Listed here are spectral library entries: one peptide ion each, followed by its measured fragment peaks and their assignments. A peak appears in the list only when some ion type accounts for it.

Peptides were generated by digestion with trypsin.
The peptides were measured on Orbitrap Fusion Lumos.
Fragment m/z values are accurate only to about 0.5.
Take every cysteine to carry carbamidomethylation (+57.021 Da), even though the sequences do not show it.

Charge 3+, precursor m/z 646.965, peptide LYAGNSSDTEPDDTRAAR
249.18 12 a2
277.16 8 b2
287.67 3 y5^2+
451.45 8 y8^2+
515.70 3 y9^2+
566.49 16 y10^2+
574.38 7 y5
575.27 2 y5 iso1
606.18 2 b6
607.28 1 b6 iso1
609.46 2 y17^3+
615.00 2 y11-H2O^2+
624.04 8 y11^2+
667.45 13 y12^2+
689.29 4 y6
711.01 20 y13^2+
768.08 11 y14^2+
796.55 46 y15^2+
802.79 2 b15-H2O^2+
823.16 10 y16-H2O^2+
832.12 100 y16^2+
884.48 4 y8-NH3
901.51 4 y8
913.68 17 y17^2+
Reliability: confident, 99%

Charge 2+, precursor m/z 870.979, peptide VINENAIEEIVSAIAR
185.14 10 a2
299.26 35 a3
327.30 16 b3
456.26 15 b4
517.42 17 y5
553.36 12 b5-NH3
570.30 14 b5
586.35 9 y11^2+
613.36 12 a6
616.38 21 y6
624.36 14 b6-NH3
641.37 17 b6
729.46 20 y7
840.45 9 y8-H2O
858.49 36 y8
969.62 24 y9-H2O
987.57 100 y9
1012.59 9 b9
1100.68 68 y10
1171.67 38 y11
1285.79 41 y12
1396.84 9 y13-H2O
1528.80 28 y14
Reliability: confident, 99%

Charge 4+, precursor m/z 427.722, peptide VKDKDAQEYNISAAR
158.22 2 y1-NH3
175.23 9 y1
228.35 3 b2
229.26 6 y2-NH3
246.29 11 y2
317.35 43 y3
343.27 2 b3
386.34 5 y4-H2O
393.32 4 b7^2+
404.39 100 y4
457.95 20 b8^2+
471.38 3 b4
499.37 3 y5-H2O
517.42 11 y5
539.49 17 b9^2+
568.42 3 b5-H2O
587.62 11 b10-H2O^2+
596.52 44 b10^2+
613.44 2 y6-H2O
639.46 3 b6-H2O
657.42 4 b6
785.46 10 b7
914.54 20 b8
1077.62 11 b9
1191.60 7 b10
Reliability: confident, 99%

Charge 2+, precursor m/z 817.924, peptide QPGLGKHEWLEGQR
175.15 1 y1
360.23 4 y3
436.28 2 b5-NH3
528.04 2 y8^2+
563.39 1 b6-H2O
602.39 3 y5
620.43 3 y10^2+
705.65 8 y12^2+
788.50 8 y6
809.34 100 p-H2O^2+
830.48 4 b8-NH3
917.52 10 y7
1054.55 23 y8
1129.70 2 b10-NH3
1182.65 3 y9
1239.67 8 y10
1257.72 4 b11-H2O
1409.77 8 y12
1442.76 2 b13-H2O
Reliability: confident, 99%